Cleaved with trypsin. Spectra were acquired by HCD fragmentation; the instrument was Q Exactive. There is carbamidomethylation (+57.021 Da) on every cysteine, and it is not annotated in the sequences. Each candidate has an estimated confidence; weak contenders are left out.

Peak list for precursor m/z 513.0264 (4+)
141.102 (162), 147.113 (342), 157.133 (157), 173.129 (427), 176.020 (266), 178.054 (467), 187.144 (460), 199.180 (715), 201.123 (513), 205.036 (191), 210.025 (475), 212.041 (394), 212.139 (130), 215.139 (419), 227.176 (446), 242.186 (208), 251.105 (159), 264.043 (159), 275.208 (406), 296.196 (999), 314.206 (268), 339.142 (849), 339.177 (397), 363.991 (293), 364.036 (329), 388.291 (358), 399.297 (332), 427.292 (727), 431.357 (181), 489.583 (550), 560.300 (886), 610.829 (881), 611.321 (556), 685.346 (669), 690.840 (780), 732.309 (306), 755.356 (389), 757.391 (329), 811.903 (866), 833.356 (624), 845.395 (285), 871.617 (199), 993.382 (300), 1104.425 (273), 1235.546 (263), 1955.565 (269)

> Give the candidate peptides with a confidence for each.
1. VTIILECTSCVRNDIKK (99%)

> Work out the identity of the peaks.
147.113 is y1+, 173.129 is a2+, 201.123 is b2+, 275.208 is y2+, 296.196 is b3-H2O+, 314.206 is b3+, 388.291 is y3+, 399.297 is a4+, 427.292 is b4+, 560.300 is y9++, 610.829 is y10++, 690.840 is y11++, 755.356 is y12++, 811.903 is y13++